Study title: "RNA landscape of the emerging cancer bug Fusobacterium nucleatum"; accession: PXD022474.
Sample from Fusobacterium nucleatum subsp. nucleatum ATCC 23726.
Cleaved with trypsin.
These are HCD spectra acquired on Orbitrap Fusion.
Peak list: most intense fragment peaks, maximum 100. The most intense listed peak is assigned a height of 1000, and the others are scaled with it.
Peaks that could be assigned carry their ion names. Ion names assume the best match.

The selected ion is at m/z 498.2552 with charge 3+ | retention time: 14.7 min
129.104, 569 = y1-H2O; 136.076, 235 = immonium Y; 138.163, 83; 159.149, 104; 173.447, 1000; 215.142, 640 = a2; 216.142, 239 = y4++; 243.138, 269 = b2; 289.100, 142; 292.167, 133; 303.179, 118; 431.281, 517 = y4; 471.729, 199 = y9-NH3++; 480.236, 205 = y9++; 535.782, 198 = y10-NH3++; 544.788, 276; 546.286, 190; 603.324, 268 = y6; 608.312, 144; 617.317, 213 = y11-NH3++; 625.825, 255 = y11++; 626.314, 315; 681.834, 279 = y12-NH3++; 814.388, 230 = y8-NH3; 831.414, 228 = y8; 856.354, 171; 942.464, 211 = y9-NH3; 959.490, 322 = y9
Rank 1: LEYKQNNGDAGRK (probable, 90%)
Monoisotopic mass: 1491.7430 Da; Explained intensity: 65%; Source protein: Major outer membrane protein (HMPREF0397_1003, D5RCR8); Residues: 153-165; Species: Fusobacterium nucleatum; Observed mass: 1491.744 Da